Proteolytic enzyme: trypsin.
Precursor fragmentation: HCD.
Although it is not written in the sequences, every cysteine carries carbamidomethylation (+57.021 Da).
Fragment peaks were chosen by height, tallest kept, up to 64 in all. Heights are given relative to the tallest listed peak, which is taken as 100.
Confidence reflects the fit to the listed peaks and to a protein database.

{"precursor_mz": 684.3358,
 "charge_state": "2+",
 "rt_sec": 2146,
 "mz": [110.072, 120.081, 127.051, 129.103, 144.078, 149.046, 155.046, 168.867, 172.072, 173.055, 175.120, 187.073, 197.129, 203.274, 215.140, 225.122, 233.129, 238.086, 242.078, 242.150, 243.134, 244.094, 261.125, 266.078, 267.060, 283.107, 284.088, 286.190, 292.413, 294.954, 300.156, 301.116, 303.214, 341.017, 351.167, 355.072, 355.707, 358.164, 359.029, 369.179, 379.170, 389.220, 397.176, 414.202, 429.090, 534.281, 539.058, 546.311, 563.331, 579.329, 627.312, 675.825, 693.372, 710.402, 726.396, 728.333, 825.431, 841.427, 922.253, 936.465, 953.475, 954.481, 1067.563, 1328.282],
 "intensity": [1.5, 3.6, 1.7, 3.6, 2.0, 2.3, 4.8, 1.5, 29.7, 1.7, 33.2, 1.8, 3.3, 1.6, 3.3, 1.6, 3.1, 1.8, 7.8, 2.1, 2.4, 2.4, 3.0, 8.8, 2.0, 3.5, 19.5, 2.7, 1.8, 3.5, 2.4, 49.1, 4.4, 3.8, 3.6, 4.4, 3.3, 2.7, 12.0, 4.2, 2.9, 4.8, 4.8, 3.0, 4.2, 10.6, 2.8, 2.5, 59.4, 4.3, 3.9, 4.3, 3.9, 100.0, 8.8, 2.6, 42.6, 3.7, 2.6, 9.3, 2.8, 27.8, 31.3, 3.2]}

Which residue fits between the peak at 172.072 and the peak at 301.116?
The difference is 129.044, which corresponds to glutamate (E), residue mass 129.043.

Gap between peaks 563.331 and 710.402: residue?
A gap of 147.071 fits phenylalanine (F), residue mass 147.068.

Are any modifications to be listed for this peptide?
Yes, record deamidation on Q5.

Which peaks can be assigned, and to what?
175.120: y1 +R
303.214: y2 +K
563.331: y4 +PY
710.402: y5 +F
355.707: y5^2
825.431: y6 +D
954.481: y7 +Q(+0.98)
1067.563: y8 +L
534.281: y8^2
627.312: y10^2 +GE
172.072: b2 +NG
301.116: b3 +E
414.202: b4 +L
286.190: y2-NH3
546.311: y4-NH3
693.372: y5-NH3
936.465: y7-H2O
155.046: b2-NH3
283.107: b3-H2O
284.088: b3-NH3
397.176: b4-NH3
144.078: a2
675.825: precursor-NH3^2
187.073: internal-GE
215.140: internal-EL-CO
233.129: internal-PY-CO
243.134: internal-EL
261.125: internal-PY
300.156: internal-GEL
358.164: internal-LQ(+0.98)D
389.220: internal-PYK
120.081: imm. F

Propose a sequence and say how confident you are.
NGELQ(+0.98)DFPYKR 99%

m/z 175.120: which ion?
The ion observed at m/z 175.120 is y1. It represents the last residue (R), charge 1+.

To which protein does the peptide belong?
Protein-arginine deiminase type-3 (PADI3, Q9ULW8), residues 373 to 383.